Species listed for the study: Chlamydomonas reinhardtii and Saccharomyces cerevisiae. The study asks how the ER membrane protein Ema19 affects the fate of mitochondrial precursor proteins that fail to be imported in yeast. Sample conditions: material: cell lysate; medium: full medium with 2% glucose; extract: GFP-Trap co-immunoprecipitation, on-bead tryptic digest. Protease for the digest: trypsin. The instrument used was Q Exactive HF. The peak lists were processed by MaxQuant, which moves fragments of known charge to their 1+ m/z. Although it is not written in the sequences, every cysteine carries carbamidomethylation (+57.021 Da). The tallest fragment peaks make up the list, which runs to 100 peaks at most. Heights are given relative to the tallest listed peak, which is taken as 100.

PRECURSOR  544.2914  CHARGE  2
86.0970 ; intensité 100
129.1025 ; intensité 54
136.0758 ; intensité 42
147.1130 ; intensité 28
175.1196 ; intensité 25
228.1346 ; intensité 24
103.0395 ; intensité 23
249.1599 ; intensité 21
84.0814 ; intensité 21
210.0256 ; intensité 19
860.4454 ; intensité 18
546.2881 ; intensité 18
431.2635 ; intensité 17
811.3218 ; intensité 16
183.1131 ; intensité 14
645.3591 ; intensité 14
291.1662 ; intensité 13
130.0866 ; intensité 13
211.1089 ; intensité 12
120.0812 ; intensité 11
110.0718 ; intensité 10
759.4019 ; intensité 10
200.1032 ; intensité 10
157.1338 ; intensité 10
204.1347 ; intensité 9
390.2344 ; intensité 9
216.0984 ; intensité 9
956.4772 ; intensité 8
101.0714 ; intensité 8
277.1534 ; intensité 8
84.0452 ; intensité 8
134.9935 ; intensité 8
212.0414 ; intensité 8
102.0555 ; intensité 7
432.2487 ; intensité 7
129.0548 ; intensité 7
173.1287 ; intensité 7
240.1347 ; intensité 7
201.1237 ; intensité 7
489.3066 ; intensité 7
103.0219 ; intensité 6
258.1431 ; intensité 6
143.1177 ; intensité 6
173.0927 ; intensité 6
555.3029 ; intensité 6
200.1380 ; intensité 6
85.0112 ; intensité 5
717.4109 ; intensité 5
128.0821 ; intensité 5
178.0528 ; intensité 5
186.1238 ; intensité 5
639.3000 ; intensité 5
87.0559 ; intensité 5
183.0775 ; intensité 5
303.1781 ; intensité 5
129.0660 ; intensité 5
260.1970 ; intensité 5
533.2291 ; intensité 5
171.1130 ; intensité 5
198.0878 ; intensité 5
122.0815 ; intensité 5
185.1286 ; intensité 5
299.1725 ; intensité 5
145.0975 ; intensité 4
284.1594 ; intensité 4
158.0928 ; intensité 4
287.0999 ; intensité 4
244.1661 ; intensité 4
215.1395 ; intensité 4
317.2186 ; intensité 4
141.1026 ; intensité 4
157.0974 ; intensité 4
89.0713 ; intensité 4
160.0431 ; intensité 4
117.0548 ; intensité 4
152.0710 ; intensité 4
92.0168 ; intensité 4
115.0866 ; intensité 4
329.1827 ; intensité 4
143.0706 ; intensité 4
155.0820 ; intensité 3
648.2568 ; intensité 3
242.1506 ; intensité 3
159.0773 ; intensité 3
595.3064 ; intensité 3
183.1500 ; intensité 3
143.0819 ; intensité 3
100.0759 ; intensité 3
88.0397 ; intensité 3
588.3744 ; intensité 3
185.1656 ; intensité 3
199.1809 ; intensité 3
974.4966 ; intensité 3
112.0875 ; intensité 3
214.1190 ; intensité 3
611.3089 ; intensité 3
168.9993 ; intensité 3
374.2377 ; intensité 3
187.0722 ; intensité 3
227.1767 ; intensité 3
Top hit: LNTNVDGNIK
Confidence in the match: very strong
Molecular formula: C45H78N14O17 | Calculated monoisotopic mass: 1086.5669 Da | Share of listed intensity explained: 41% | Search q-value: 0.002 | Source protein: Small ribosomal subunit protein uS13A (RPS18A, P0CX55) | Location: 18-27 | Precursor neutral mass: 1086.568 Da | Residues whose order the peaks leave open: none
Annotated peaks:
| m/z | ion |
|---|---|
| 84.0814 | imm. K-NH3 |
| 86.0970 | imm. L/I |
| 87.0559 | imm. N |
| 88.0397 | imm. D |
| 129.1025 | y1-H2O |
| 130.0866 | y1-NH3 |
| 147.1130 | y1 |
| 200.1380 | a2 |
| 211.1089 | b2-NH3 |
| 228.1346 | b2 |
| 260.1970 | y2 |
| 287.0999 | int. DGN |
| 329.1827 | b3 |
| 374.2377 | y3 |
| 431.2635 | y4 |
| 546.2881 | y5 |
| 645.3591 | y6 |
| 759.4019 | y7 |
| 860.4454 | y8 |
| 956.4772 | y9-H2O |
| 974.4966 | y9 |